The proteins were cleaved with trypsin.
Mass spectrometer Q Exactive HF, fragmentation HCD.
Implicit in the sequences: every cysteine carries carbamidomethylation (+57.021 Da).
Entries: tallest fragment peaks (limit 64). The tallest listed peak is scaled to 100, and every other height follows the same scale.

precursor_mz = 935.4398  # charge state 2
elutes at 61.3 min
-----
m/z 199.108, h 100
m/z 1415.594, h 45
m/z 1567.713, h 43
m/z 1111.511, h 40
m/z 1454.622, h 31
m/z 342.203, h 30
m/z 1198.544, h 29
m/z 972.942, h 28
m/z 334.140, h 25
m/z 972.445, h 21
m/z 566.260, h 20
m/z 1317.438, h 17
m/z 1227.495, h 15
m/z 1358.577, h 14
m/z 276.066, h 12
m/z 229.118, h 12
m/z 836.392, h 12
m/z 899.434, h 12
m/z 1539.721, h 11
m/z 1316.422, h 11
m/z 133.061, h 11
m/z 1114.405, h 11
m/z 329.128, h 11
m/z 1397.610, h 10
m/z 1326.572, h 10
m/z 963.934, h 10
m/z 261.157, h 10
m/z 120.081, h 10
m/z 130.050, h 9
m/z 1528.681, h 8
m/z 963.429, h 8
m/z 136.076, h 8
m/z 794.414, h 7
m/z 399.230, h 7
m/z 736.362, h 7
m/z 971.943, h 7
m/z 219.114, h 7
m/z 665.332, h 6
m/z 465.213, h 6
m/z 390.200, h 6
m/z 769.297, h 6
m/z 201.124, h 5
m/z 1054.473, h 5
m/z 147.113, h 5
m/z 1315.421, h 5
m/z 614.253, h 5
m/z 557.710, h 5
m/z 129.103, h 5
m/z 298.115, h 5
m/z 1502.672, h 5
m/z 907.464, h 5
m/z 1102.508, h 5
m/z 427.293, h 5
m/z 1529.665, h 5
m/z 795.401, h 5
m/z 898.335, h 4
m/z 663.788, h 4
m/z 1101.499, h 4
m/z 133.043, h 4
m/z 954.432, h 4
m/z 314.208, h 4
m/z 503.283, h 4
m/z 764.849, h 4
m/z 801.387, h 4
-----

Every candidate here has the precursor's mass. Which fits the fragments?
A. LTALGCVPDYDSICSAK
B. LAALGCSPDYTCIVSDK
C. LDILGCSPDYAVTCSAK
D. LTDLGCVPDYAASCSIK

Best fit: C

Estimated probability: 99%
Fragment ions: 129.103 = y1-H2O; 133.043 = immonium C(cam); 136.076 = immonium Y; 147.113 = y1; 201.124 = a2; 229.118 = b2; 314.208 = a3; 342.203 = b3; 465.213 = y4; 566.260 = y5; 665.332 = y6; 736.362 = y7; 764.849 = y14 2+; 899.434 = y8; 1111.511 = y10; 1198.544 = y11; 1358.577 = y12; 1415.594 = y13; 1528.681 = y14